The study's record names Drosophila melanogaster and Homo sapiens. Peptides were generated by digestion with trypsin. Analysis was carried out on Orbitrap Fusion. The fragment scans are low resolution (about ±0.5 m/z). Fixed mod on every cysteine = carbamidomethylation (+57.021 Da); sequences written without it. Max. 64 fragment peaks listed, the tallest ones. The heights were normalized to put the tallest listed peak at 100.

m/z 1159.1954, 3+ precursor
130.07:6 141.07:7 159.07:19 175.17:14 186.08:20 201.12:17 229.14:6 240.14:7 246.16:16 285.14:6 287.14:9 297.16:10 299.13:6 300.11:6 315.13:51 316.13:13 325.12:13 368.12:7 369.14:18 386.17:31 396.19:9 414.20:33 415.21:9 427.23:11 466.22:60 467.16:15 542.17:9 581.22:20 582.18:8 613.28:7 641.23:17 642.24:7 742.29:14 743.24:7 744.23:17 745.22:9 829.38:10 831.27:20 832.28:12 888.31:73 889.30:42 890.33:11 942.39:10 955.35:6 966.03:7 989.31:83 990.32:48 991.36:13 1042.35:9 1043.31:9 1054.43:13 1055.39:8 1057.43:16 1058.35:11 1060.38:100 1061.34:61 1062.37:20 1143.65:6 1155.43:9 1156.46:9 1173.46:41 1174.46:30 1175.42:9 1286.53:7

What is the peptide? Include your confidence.
GGAEVPSNKDVTSLDWNCDGSLLATGSYDGYAR (99%)

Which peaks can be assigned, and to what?
175.17 is y1, 246.16 is y2, 466.22 is y4, 581.22 is y5, 744.23 is y6, 831.27 is y7, 888.31 is y8, 989.31 is y9, 1060.38 is y10, 1173.46 is y11, 1286.53 is y12, 186.08 is b3, 315.13 is b4, 414.20 is b5, 955.35 is b10, 1054.43 is b11, 1155.43 is b12, 829.38 is b16^2, 966.03 is b18^2, 229.14 is y2-NH3, 1042.35 is y10-H2O, 297.16 is b4-H2O, 396.19 is b5-H2O, 287.14 is a4, 159.07 is W immonium, 415.21 is b5 isotope, 467.16 is y4 isotope, 582.18 is y5 isotope, 745.22 is y6 isotope, 832.28 is y7 isotope, 889.30 is y8 isotope, 990.32 is y9 isotope, 1055.39 is b11 isotope, 1061.34 is y10 isotope, 1174.46 is y11 isotope

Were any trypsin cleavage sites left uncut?
1 (after K9).

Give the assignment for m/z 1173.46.
m/z 1173.46 corresponds to y11, i.e. the last 11 residues (LATGSYDGYAR), charge 1+.